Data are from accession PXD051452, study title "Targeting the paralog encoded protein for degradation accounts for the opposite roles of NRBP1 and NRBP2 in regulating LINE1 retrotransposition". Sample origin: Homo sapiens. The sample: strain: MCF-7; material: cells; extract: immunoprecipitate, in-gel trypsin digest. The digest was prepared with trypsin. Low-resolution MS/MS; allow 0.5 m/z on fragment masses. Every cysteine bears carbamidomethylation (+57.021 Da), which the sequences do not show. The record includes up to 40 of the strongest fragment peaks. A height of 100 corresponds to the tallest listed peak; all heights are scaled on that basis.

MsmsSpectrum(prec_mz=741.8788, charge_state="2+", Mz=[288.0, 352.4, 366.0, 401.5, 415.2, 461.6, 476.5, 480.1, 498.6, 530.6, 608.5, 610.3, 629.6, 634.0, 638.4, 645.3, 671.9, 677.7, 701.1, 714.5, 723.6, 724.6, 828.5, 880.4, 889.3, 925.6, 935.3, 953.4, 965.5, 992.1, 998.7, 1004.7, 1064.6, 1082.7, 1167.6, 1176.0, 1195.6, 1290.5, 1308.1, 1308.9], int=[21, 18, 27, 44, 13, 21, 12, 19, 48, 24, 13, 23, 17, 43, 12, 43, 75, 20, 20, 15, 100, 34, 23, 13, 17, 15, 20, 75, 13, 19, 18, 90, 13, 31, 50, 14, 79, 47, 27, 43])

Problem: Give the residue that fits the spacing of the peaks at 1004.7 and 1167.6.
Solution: The spacing of 162.9 matches tyrosine (Y), whose residue mass is 163.1.

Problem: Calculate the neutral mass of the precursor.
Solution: A neutral mass of 1481.743 Da follows from (m/z − 1.00728) × 2.

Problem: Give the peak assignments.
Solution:
* 401.5 = y3
* 530.6 = y4
* 629.6 = y5
* 634.0 = y10++
* 925.6 = a8
* 953.4 = b8
* 1004.7 = y8
* 1064.6 = b9-H2O
* 1082.7 = b9
* 1167.6 = y9
* 1195.6 = b10
* 1308.9 = b11

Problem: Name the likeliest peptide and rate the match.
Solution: {"DTVYDM[Oxidation]LVEILR": "99%"}

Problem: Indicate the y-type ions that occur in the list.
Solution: y3, y4, y5, y8, y9 and y10.

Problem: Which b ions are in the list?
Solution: b8, b9, b10 and b11.